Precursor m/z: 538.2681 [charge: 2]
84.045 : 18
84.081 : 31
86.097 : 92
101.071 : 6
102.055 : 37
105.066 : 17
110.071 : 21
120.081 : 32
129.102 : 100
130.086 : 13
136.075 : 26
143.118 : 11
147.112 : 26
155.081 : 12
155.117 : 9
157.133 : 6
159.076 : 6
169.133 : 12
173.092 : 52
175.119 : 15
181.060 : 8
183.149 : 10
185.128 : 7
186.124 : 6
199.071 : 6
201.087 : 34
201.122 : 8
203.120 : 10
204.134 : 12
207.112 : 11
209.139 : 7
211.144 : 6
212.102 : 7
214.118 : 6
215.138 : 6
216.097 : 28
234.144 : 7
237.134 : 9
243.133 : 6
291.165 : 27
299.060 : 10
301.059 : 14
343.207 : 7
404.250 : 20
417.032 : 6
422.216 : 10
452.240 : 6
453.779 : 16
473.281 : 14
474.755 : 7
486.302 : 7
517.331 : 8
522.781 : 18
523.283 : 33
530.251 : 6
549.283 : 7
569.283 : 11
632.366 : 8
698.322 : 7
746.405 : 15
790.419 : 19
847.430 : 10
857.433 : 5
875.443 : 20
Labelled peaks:
147.112	y1
204.134	y2
291.165	y3
404.250	y4
517.331	y5
632.366	y6
746.405	y7
875.443	y8
201.087	b2
129.102	y1-H2O
130.086	y1-NH3
186.124	y2-H2O
857.433	y8-H2O
173.092	a2
84.045	immonium E-H2O
84.081	immonium K-NH3
86.097	immonium L/I
102.055	immonium E
Sequences that fit:
1) AEENDILSGK: 0.99
Modified residues: none
Elemental formula: C44H74N12O19
Calculated mass: 1074.5193 Da
Error: +2.2 ppm
Backbone bonds with an ion: 8 of 9
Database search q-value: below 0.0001
Protein's organism: Nasonia vitripennis
Order taken from the database: A1-E2

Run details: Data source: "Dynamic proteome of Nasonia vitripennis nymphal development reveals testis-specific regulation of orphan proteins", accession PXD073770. Sampled organism(s): Nasonia vitripennis. The sample was digested using trypsin. Instrument: Q Exactive HF.